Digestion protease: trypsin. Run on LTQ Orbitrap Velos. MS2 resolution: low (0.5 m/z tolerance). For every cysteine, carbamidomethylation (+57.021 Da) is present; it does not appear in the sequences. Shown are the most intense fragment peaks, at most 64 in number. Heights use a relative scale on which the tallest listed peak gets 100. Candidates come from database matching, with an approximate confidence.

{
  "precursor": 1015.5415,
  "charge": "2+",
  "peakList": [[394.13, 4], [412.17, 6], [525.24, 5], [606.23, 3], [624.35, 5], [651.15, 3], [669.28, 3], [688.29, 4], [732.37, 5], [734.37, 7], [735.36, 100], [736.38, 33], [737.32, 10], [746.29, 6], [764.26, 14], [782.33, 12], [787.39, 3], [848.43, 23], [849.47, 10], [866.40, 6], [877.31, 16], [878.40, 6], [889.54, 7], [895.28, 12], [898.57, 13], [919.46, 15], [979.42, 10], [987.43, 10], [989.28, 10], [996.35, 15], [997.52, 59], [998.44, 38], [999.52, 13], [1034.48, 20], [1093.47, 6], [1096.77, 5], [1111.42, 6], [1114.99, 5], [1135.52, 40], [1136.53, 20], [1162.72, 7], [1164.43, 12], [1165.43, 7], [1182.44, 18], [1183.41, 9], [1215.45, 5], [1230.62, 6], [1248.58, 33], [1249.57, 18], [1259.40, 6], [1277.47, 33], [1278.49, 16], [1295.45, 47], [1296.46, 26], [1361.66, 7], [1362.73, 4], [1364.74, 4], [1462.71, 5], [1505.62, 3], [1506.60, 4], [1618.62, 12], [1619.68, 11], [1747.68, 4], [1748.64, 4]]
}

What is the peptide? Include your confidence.
SFWM[+15.9949]TLLTDALPLLEQK[+8.0142] (confidence 90%); else SFW[+15.9949]MTLLTDALPLLEQK[+8.0142] (confidence 5%)

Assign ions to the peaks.
  394.13 y3-H2O
  412.17 y3
  525.24 y4
  651.15 b5-H2O
  669.28 b5
  735.36 y6
  736.38 y6+i
  764.26 b6-H2O
  782.33 b6
  848.43 y7
  849.47 y7+i
  877.31 b7-H2O
  878.40 b7-H2O+i
  889.54 y15-H2O²⁺
  895.28 b7
  898.57 y15²⁺
  919.46 y8
  996.35 b8
  1034.48 y9
  1093.47 b9-H2O
  1111.42 b9
  1135.52 y10
  1136.53 y10+i
  1164.43 b10-H2O
  1182.44 b10
  1183.41 b10+i
  1230.62 y11-H2O
  1248.58 y11
  1249.57 y11+i
  1277.47 b11-H2O
  1278.49 b11-H2O+i
  1295.45 b11
  1296.46 b11+i
  1361.66 y12
  1362.73 y12+i
  1462.71 y13
  1505.62 b13
  1506.60 b13+i
  1618.62 b14
  1619.68 b14+i
  1747.68 b15
  1748.64 b15+i

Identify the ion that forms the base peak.
mz=735.36; ion=y6; description=the last 6 residues (PLLEQK), charge 1+

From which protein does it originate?
Nuclear pore complex protein Nup85 (NUP85, Q9BW27), residues 572 to 588.

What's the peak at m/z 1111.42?
Ion: b9. m/z: 1111.42. Corresponds to the first 9 residues (SFWMTLLTD), charge 1+.